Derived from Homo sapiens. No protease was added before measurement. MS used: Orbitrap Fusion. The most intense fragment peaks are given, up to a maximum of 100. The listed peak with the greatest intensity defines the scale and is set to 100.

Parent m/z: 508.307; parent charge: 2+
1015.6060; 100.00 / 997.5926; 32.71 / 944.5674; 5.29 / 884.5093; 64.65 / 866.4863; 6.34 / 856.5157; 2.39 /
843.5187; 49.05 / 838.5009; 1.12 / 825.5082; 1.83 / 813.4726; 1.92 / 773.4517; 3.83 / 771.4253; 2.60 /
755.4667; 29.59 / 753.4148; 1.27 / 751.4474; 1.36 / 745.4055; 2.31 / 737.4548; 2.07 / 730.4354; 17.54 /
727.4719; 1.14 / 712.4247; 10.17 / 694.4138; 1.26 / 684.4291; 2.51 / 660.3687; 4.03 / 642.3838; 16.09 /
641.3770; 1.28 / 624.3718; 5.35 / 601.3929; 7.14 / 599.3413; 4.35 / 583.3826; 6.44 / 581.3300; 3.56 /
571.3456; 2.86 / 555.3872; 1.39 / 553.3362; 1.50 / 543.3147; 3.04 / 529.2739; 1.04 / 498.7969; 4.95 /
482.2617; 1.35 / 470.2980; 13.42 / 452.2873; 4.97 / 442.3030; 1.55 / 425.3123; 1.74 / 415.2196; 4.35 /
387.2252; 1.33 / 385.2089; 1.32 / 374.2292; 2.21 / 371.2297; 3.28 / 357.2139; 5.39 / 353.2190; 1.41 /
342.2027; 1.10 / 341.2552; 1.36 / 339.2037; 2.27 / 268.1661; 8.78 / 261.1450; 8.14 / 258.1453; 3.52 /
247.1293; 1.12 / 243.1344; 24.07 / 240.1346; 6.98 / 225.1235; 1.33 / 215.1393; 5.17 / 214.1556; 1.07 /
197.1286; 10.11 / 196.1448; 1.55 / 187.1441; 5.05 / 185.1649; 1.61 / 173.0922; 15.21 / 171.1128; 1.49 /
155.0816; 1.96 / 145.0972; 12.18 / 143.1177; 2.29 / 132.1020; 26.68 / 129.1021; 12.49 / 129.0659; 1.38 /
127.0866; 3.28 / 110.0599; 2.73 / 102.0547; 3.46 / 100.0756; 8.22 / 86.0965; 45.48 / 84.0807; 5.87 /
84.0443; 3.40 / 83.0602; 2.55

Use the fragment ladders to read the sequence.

The uncharged mass of the precursor at m/z 508.307 (2+) is 1014.599 Da.

Reading from the C-terminal end, the y series starts at water plus a proton (19.018):
y1 132.1020: +113.0842 = L/I
y2 261.1450: +129.0430 = E
y3 374.2292: +113.0842 = L/I
y5 601.3929: +227.1637 = perhaps K + V (order unknown)
y6 730.4354: +129.0425 = E
y7 843.5187: +113.0833 = L/I
y8 944.5674: +101.0487 = T
How far from the last y ion to MH+? 71.04 = A

b series (read from the N-terminus; start 1.007, a proton):
b2 173.0922: +172.0849 = perhaps A + T (order unknown)
b4 415.2196: +242.1274 = perhaps E + L/I, or K + N (order unknown)
b5 543.3147: +128.0951 = K
b6 642.3838: +99.0691 = V
b7 755.4667: +113.0829 = L/I
b8 884.5093: +129.0426 = E
From the last b ion up to MH+ less water: 113.09 = L/I

matched_peptide = ATLEKVIEI; calculated_mass = 1014.596 Da. Telling L from I takes more than these masses.

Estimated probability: 99%
Annotation: 84.0443: E-H2O immonium, 84.0807: K-NH3 immonium, 86.0965: L/I immonium, 102.0547: E immonium, 132.1020: y1+, 145.0972: a2+, 155.0816: b2-H2O+, 173.0922: b2+, 187.1441: internal TL-CO, 197.1286: internal TL-H2O, 215.1393: internal TL, 240.1346: internal EK-H2O, 243.1344: y2-H2O+, 258.1453: internal EK, 261.1450: y2+, 268.1661: b3-H2O+, 339.2037: internal EKV-H2O, 341.2552: internal KVI, 342.2027: internal VIE, 353.2190: internal LEK-H2O, 357.2139: internal EKV, 371.2297: internal LEK, 374.2292: y3+, 387.2252: a4+, 415.2196: b4+, 470.2980: internal LEKV, 543.3147: b5+, 583.3826: y5-H2O+, 601.3929: y5+, 624.3718: b6-H2O+, 642.3838: b6+, 712.4247: y6-H2O+, 727.4719: a7+, 730.4354: y6+, 737.4548: b7-H2O+, 755.4667: b7+, 825.5082: y7-H2O+, 843.5187: y7+, 856.5157: a8+, 884.5093: b8+, 944.5674: y8+, 1015.6060: precursor+